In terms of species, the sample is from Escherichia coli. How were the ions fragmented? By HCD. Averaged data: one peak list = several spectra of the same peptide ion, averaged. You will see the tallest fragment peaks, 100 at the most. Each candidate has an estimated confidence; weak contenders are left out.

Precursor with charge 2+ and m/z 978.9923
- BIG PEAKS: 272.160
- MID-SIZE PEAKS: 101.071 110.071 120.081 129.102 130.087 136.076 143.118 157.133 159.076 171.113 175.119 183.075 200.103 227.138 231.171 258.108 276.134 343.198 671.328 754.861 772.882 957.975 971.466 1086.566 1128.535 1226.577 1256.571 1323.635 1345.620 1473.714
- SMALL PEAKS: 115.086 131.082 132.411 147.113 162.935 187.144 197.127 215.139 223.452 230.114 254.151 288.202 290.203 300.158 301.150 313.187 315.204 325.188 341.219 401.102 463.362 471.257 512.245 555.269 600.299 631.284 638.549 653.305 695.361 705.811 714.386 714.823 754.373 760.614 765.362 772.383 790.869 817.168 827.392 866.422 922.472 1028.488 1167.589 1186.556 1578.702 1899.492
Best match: SALAQEATQQHGTQGFAVL
Probability correct: 0.99
Elemental formula: C84H133N25O29
Intensity explained: 42%
Organism: Escherichia coli
Stretches of unproven order: S1-A2, H11-T13, Q14-G15, F16-A17, V18-L19
What each peak is:
101.07  imm. Q
110.07  imm. H
120.08  imm. F
131.08  a2
159.08  b2
231.17  y2
254.15  b3-H2O
272.16  b3
276.13  internal GFA
301.15  internal ATQ
313.19  internal LAQ
315.20  a4
325.19  b4-H2O
343.20  b4
471.26  b5
600.30  b6
671.33  b7
754.37  b8-H2O
754.86  b15++
772.38  b8
1028.49  b10
1167.59  y11-H2O
1323.64  b13